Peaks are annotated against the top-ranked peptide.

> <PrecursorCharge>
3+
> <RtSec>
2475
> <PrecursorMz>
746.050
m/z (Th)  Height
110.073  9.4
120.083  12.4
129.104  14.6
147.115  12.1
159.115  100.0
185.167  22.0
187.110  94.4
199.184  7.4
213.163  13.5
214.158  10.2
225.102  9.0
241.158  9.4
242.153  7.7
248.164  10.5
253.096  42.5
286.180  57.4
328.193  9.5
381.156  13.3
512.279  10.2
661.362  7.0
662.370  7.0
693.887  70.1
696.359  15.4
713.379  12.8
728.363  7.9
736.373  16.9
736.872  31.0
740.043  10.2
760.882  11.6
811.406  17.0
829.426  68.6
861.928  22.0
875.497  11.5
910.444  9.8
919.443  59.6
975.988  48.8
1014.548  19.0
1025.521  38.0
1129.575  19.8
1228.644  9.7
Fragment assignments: y7 at 829.426; y9 at 1014.548; y10 at 1129.575; y11 at 1228.644; y12^2+ at 696.359; y13^2+ at 760.882; y14^2+ at 811.406; y15^2+ at 861.928; y16^2+ at 919.443; y17^2+ at 975.988; y18^2+ at 1025.521; b2 at 187.110; b3 at 286.180; y16-H2O^2+ at 910.444; a2 at 159.115; parent-H2O^3+ at 740.043; int(VL-CO) at 185.167; int(VL) at 213.163; int(VLD) at 328.193
Ranked matches:
* SVVLDTTEYVDGKPETQQAR (99%)
Formula: C95H154N26O36
Theoretical neutral mass: 2235.1019 Da
Bonds covered: 11 of 19
Neutral mass: 2235.128 Da
Stretches of unproven order: S1-V2, G12-K13, P14-R20

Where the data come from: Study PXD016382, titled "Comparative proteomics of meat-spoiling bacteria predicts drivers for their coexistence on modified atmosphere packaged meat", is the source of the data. Sample details: material: bacterial cells; medium: meat simulation medium; time: exponential growth phase. Protease: trypsin. For these measurements the instrument was Q Exactive HF-X and fragmentation was done by HCD.